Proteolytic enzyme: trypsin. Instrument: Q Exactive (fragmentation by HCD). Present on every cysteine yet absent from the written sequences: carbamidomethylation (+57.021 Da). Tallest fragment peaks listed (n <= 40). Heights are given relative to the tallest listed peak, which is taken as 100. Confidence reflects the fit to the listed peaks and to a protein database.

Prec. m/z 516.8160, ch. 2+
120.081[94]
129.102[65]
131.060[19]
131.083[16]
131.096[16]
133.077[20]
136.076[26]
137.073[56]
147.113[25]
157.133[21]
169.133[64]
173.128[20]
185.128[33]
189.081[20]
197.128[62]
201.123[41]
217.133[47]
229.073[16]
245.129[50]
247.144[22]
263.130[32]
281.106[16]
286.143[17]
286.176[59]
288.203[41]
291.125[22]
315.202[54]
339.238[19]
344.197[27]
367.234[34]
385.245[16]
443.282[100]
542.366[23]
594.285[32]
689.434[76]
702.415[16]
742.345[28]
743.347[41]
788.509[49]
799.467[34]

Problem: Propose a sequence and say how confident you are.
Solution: FPVFVKPAK [0.99]

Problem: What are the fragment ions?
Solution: 120.08 is Imm-F, 129.10 is y1-H2O, 147.11 is y1, 201.12 is y2-NH3, 217.13 is a2, 245.13 is b2, 315.20 is y3, 344.20 is b3, 443.28 is y8²⁺, 542.37 is y5, 689.43 is y6, 788.51 is y7

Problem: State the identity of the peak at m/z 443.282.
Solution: The peak at m/z 443.282 is the ion y8²⁺, which here means the last 8 residues (PVFVKPAK), charge 2+.

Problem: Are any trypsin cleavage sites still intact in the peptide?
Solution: None.

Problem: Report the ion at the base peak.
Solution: The identity of the m/z 443.282 peak is y8²⁺: the last 8 residues (PVFVKPAK), charge 2+.

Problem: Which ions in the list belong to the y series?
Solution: y1, y3, y5, y6, y7 and y8.